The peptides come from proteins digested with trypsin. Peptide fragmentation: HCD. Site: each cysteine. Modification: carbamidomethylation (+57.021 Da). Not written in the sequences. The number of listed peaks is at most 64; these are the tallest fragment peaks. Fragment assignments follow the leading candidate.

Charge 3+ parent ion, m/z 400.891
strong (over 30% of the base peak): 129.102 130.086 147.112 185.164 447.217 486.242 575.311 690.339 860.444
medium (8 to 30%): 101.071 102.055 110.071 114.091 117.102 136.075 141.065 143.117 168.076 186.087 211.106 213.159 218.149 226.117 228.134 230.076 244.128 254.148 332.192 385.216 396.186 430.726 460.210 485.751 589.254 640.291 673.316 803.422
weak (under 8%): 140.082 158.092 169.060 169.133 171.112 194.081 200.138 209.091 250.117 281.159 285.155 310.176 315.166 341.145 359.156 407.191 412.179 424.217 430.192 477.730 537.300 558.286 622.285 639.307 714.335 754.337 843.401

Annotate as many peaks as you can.
101.07 imm(Q), 129.10 y1-H2O, 130.09 y1-NH3, 143.12 internal-GI-CO, 147.11 y1, 158.09 internal-QG-CO, 171.11 internal-GI, 185.16 a2, 186.09 internal-QG, 200.14 y2-H2O, 213.16 b2, 218.15 y2, 228.13 internal-VQ, 230.08 internal-DN, 244.13 internal-DK, 285.16 internal-VQG, 315.17 y3-NH3, 332.19 y3, 359.16 internal-DKD, 430.19 y4-NH3, 430.73 y8^2+, 447.22 y4, 485.75 y9-H2O^2+, 486.24 y9-NH3^2+, 558.29 y5-NH3, 575.31 y5, 673.32 y6-NH3, 690.34 y6, 803.42 y7, 860.44 y8

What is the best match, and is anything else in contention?
* LVQGIDKDNAK | very high, 99%